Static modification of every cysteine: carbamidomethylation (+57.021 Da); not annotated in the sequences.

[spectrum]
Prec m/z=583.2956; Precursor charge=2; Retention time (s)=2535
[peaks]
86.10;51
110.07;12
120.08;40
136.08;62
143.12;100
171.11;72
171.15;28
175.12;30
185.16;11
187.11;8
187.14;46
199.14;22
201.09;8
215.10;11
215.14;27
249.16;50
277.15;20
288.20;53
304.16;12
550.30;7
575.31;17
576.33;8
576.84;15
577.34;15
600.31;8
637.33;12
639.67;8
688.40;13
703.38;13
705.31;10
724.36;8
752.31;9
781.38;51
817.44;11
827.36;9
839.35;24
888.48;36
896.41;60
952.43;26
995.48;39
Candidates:
1) AVVDGSSFDLR (prob. 0.99)
PTMs: none; Precursor mass error: -0.7 ppm; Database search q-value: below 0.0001; Organism: Frankia alni; Precursor neutral mass: 1164.577 Da
Ion assignments: y1 = 175.12, y2 = 288.20, y4 = 550.30, y5 = 637.33, y6 = 724.36, y7 = 781.38, y8 = 896.41, y9 = 995.48, b2 = 171.11, a2 = 143.12, int VV-CO = 171.15, int VD-CO = 187.11, int VV = 199.14, int VD = 215.10, imm(L/I) = 86.10, imm(F) = 120.08

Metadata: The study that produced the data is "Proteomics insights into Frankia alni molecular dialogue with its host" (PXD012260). The sample originates from Frankia alni ACN14a. Sample details: strain: ACN14a. The digesting enzyme was trypsin. The measurements were made on Q Exactive.